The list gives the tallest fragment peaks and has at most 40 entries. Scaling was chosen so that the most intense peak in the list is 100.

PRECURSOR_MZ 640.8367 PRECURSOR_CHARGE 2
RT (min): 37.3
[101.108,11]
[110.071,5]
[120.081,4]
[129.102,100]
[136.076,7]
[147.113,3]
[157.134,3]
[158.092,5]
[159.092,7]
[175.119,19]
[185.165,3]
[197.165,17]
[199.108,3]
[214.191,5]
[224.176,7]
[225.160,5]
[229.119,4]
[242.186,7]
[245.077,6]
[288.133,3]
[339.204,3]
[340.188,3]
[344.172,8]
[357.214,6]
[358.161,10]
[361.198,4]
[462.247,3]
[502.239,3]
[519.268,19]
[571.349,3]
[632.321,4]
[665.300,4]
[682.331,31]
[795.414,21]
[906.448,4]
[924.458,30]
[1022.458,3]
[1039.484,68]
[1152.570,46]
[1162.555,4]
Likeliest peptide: KLDELYGTWR
Posterior probability: 99%
Modifications: none; Elemental formula: C59H89N15O17; Monoisotopic mass: 1279.6561 Da; Intensity explained: 71%; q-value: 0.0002; Observed mass: 1279.659 Da; Order not shown by the fragments: none
Fragment annotation:
  101.108 a(1)
  136.076 imm. Y
  158.092 y(1)-NH3
  159.092 imm. W
  175.119 y(1)
  214.191 a(2)
  224.176 b(2)-H2O
  225.160 b(2)-NH3
  229.119 LD internal
  242.186 b(2)
  245.077 DE internal
  288.133 TW internal
  339.204 b(3)-H2O
  340.188 b(3)-NH3
  344.172 y(2)-NH3
  357.214 b(3)
  358.161 LDE internal
  361.198 y(2)
  462.247 y(3)
  502.239 y(4)-NH3
  519.268 y(4)
  632.321 precursor-NH3 2+
  665.300 y(5)-NH3
  682.331 y(5)
  795.414 y(6)
  906.448 y(7)-H2O
  924.458 y(7)
  1022.458 y(8)-NH3
  1039.484 y(8)
  1152.570 y(9)

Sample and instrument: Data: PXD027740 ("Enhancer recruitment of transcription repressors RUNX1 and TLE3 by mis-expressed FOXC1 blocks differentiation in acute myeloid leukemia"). Derived from Homo sapiens. Conditions of this sample: strain: Fujioka; material: cultured cells, crosslinked nuclear lysate; clinical group: acute myeloid leukemia; treatment: FOXC1 antibody pull-down; extract: RIME immunoprecipitate. Protease used: trypsin. Measured on Q Exactive (HCD).